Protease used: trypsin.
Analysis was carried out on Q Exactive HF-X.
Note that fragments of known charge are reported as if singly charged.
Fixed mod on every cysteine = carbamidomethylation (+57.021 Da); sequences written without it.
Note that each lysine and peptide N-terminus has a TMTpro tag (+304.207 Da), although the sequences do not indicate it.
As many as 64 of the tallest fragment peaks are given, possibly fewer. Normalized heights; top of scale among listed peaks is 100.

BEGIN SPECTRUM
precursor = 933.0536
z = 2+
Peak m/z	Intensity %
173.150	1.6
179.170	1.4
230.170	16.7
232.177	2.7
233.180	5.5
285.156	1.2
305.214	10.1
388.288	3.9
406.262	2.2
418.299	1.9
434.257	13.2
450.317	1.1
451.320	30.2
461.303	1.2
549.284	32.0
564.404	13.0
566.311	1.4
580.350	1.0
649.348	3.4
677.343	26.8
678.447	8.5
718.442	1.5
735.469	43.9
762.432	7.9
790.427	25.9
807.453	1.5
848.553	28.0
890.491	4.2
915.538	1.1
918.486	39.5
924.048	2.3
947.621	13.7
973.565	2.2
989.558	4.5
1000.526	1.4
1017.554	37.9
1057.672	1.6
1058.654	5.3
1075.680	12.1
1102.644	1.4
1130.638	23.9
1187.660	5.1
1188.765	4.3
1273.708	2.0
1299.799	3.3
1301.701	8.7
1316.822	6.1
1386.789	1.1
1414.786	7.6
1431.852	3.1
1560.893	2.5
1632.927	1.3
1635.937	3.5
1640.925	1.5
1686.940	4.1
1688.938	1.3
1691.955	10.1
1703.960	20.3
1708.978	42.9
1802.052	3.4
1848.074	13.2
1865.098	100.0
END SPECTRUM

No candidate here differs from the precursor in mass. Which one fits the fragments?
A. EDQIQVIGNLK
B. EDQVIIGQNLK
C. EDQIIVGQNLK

EDQIQVIGNLK, listed as A.

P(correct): 0.99
Assigned peaks: 285.156 (int. IGN), 305.214 (whole tag), 406.262 (a1), 434.257 (b1), 451.320 (y1), 549.284 (b2), 564.404 (y2), 649.348 (a3), 677.343 (b3), 678.447 (y3), 718.442 (y4-NH3), 735.469 (y4), 762.432 (a4), 790.427 (b4), 848.553 (y5), 890.491 (a5), 918.486 (b5), 924.048 (prec-H2O^2+), 947.621 (y6), 989.558 (a6), 1000.526 (b6-NH3), 1017.554 (b6), 1058.654 (y7-NH3), 1075.680 (y7), 1102.644 (a7), 1130.638 (b7), 1187.660 (b8), 1188.765 (y8), 1273.708 (a9), 1299.799 (y9-NH3), 1301.701 (b9), 1316.822 (y9), 1386.789 (a10), 1414.786 (b10), 1431.852 (y10), 1865.098 (prec)